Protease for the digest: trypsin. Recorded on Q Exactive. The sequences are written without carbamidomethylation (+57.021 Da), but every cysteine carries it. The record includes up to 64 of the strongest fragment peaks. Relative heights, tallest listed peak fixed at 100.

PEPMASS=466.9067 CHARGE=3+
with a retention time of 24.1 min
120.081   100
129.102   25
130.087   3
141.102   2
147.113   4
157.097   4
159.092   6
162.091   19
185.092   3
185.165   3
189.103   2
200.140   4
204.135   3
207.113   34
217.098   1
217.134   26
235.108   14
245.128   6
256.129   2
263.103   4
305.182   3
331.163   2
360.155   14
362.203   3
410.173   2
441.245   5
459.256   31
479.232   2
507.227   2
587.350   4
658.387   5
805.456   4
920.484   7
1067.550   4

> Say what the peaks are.
- 147.113: y1
- 204.135: y2
- 305.182: y3
- 362.203: y4
- 459.256: y5
- 587.350: y6
- 658.387: y7
- 805.456: y8
- 920.484: y9
- 1067.550: y10
- 235.108: b2
- 479.232: b4
- 129.102: y1-H2O
- 130.087: y1-NH3
- 441.245: y5-H2O
- 217.098: b2-H2O
- 207.113: a2
- 157.097: int. SP-CO
- 185.092: int. SP
- 200.140: int. AK
- 217.134: int. PF-CO
- 245.128: int. PF
- 256.129: int. PGT
- 263.103: int. FD
- 360.155: int. PFD
- 410.173: int. FDF
- 507.227: int. PFDF
- 120.081: imm(F)

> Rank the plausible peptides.
FSPFDFAKPGTGK [very strong]